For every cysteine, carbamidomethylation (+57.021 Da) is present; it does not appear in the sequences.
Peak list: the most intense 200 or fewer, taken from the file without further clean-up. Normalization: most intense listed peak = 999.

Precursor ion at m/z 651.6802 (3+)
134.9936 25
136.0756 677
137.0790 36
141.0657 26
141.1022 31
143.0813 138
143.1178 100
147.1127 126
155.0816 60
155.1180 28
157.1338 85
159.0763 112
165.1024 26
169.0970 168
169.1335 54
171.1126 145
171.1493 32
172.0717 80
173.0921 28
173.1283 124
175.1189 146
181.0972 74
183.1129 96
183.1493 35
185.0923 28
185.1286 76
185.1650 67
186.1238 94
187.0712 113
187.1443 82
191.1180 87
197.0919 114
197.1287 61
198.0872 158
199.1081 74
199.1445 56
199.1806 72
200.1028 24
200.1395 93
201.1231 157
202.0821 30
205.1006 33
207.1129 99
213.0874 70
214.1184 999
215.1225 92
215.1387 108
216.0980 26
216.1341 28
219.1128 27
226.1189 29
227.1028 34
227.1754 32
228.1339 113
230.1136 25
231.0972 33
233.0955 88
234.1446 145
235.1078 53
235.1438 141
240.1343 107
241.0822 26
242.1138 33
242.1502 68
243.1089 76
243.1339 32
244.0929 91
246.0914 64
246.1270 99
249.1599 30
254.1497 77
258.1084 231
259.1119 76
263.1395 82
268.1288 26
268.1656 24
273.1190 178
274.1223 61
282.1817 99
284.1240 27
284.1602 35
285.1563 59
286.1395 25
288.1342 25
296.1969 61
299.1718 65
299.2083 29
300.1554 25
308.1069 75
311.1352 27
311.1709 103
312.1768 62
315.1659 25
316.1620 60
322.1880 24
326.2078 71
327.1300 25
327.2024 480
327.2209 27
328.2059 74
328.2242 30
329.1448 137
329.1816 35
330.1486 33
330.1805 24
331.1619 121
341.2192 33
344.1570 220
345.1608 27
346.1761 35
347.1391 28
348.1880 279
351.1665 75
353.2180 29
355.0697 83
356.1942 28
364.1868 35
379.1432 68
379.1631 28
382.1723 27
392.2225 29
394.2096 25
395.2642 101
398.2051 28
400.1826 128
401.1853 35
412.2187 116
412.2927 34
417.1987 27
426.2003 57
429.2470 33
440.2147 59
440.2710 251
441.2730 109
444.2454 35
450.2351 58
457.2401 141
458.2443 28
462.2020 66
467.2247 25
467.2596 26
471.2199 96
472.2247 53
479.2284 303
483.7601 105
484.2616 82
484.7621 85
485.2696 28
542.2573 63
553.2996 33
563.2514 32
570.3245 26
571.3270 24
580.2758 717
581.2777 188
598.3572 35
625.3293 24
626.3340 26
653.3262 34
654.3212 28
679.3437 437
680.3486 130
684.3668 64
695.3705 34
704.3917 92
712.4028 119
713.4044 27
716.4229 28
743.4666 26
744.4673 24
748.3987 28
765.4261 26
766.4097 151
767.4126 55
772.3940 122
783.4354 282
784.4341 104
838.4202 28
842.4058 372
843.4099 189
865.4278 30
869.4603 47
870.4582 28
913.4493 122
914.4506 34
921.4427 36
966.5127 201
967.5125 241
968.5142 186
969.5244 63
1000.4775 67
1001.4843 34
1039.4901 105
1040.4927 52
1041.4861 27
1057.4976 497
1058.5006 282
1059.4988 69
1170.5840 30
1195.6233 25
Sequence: VNLITGNAIGSAYVTMNSK
Certainty: very strong, 99%
Molecular formula: C84H141N23O28S
Calculated monoisotopic mass: 1952.0037 Da
Error: +7.7 ppm
Explained intensity: 61%
Cleavages seen: 15 of 18
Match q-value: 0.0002
Measured neutral mass: 1952.019 Da
Stretches of unproven order: V1-N2, I4-G6
Peak annotations: 136.0756 (Imm-Y), 137.0790 (Imm-Y 13C), 141.0657 (internal-TG-H2O), 143.1178 (internal-IG-CO), 147.1127 (y1), 157.1338 (internal-AI-CO), 159.0763 (internal-TG), 171.1126 (internal-IG), 172.0717 (internal-GN), 173.1283 (internal-VT-CO), 183.1129 (internal-VT-H2O), 185.1286 (internal-AI), 186.1238 (a2), 187.1443 (internal-IT-CO), 197.0919 (b2-NH3), 197.1287 (internal-IT-H2O), 198.0872 (internal-GSA-H2O), 199.1806 (internal-LI-CO), 200.1395 (internal-NL-CO), 201.1231 (internal-VT), 202.0821 (internal-NS), 205.1006 (internal-TM-CO), 207.1129 (internal-AY-CO), 214.1184 (b2), 215.1225 (b2 13C), 215.1387 (internal-IT), 216.0980 (internal-GSA), 216.1341 (y2-H2O), 227.1754 (internal-LI), 228.1339 (internal-NL), 233.0955 (internal-TM), 234.1446 (y2), 235.1078 (internal-AY), 235.1438 (internal-YV-CO), 242.1502 (internal-AIG), 243.1089 (internal-GNA), 246.0914 (internal-MN), 263.1395 (internal-YV), 273.1190 (internal-TGN), 274.1223 (internal-TGN 13C), 299.1718 (internal-NAI), 299.2083 (a3), 327.2024 (b3), 328.2059 (b3 13C), 328.2242 (internal-LIT), 329.1816 (internal-AIGS), 330.1805 (y3-H2O), 331.1619 (y3-NH3), 341.2192 (internal-NLI), 344.1570 (internal-TGNA), 345.1608 (internal-TGNA 13C), 346.1761 (internal-YVT-H2O), 347.1391 (internal-TMN), 348.1880 (y3), 356.1942 (internal-GNAI), 364.1868 (internal-YVT), 379.1631 (internal-GSAY), 462.2020 (y4-NH3), 479.2284 (y4), 563.2514 (y5-NH3), 580.2758 (y5), 581.2777 (y5 13C), 598.3572 (b6), 679.3437 (y6), 680.3486 (y6 13C), 695.3705 (b7-NH3), 712.4028 (b7), 713.4044 (b7 13C), 765.4261 (b8-H2O), 766.4097 (b8-NH3), 767.4126 (b8-NH3 13C), 783.4354 (b8), 784.4341 (b8 13C), 842.4058 (y7), 843.4099 (y7 13C), 913.4493 (y8), 914.4506 (y8 13C), 1000.4775 (y9), 1001.4843 (y9 13C), 1039.4901 (y10-H2O), 1040.4927 (y10-H2O 13C), 1057.4976 (y10), 1058.5006 (y10 13C), 1059.4988 (y10 13C2), 1170.5840 (y11)

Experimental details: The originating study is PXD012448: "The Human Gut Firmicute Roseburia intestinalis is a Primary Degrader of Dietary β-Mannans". The origin of the sample is Roseburia intestinalis L1-82. Conditions of this sample: strain: L1-82; genome: PRJNA30005; medium: YCFA with 0.5% acetylated galactoglucomannan; time: mid-exponential phase. Cleavage enzyme: trypsin. Fragmentation was carried out by HCD, with Q Exactive as the instrument.